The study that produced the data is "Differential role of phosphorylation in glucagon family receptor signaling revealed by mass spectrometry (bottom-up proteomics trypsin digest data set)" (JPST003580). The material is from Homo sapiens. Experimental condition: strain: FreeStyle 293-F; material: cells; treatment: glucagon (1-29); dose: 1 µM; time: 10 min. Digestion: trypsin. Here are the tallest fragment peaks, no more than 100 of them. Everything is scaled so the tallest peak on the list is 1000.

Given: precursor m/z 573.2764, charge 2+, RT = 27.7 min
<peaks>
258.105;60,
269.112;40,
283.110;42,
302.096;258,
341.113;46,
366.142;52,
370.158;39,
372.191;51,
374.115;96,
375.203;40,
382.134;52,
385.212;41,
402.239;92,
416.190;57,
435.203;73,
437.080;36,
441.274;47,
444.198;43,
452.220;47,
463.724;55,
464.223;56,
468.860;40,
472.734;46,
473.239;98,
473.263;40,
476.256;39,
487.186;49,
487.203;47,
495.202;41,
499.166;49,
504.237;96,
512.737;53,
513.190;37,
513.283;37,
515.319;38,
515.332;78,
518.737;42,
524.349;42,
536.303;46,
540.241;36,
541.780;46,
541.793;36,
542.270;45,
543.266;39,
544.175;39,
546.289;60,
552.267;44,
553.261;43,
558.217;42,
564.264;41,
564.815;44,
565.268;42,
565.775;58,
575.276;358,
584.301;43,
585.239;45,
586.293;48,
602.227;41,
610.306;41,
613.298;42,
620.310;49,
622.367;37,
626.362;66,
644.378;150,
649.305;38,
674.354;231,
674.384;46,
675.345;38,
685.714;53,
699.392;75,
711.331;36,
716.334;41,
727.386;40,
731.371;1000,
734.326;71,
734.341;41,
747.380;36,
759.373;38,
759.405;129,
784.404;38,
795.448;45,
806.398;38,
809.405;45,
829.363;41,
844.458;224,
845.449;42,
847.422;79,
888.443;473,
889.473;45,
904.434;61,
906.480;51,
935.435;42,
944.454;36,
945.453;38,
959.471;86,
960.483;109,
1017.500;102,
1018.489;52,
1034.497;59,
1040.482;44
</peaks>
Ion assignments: y3 +AER 375.203; y4 +E 504.237; y5 +A 575.276; y6 +V 674.354; y7 +G 731.371; y8 +I 844.458; y9 +D 959.471; b3 +DAD 302.096; b6-H2O 553.261; precursor-H2O++ 564.264; internal DIGV 385.212
Proposed peptide: DADIGVAEAER
Estimated confidence: high, 99%
Modified residues: none
Theoretical neutral mass: 1144.5360 Da
Cleavages seen: 7 of 10
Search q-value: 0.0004
From protein: Flotillin-2 (FLOT2, Q14254)
Protein positions: 178-188
Species: Homo sapiens
Residues whose order the peaks leave open: D1-A2, A9-R11